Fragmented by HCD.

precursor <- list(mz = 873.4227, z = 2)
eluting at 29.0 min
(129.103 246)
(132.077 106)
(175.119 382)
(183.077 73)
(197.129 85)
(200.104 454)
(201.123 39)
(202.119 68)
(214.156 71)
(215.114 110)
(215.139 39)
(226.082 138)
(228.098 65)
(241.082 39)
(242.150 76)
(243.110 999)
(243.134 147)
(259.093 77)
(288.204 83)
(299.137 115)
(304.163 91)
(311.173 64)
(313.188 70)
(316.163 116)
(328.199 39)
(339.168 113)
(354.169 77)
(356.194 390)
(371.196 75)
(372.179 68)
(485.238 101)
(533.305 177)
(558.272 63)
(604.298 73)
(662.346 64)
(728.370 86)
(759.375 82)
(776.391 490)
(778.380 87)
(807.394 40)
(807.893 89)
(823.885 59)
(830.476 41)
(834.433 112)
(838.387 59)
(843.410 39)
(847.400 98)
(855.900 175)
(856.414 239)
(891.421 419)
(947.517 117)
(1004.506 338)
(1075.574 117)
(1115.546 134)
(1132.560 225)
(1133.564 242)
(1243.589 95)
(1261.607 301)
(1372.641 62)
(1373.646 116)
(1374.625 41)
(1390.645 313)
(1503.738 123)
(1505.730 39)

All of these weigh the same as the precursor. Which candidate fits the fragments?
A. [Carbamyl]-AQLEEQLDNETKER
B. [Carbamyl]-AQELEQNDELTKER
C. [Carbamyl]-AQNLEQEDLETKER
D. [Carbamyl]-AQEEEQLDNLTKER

Candidate A. b and y ions that find a matching peak: 14 for A, 9 for B, 6 for C and 5 for D.

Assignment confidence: high
Peak assignments:
b2 243.11
y6 776.39
y7 891.42
b3 356.19
y1 175.12
y8 1004.51
y11 1390.65
y10 1261.61
y9 M+1 1133.56
y9 1132.56
y4 533.31
int LE 243.13
b2-NH3 226.08
y9-NH3 1115.55
y12 1503.74
b3-NH3 339.17
a2 215.11
b4 485.24
y10-H2O 1243.59
y2 304.16
y13-NH3++ 807.89
int EE 259.09
int LEE-H2O 354.17
int QL 242.15
int QLE 371.20
int QL-CO 214.16
int LEE 372.18
y5 662.35
y9-NH3++ 558.27
y11-H2O 1372.64
y13-H2O++ 807.39
a3 328.20
int EE-H2O 241.08
int LE-CO 215.14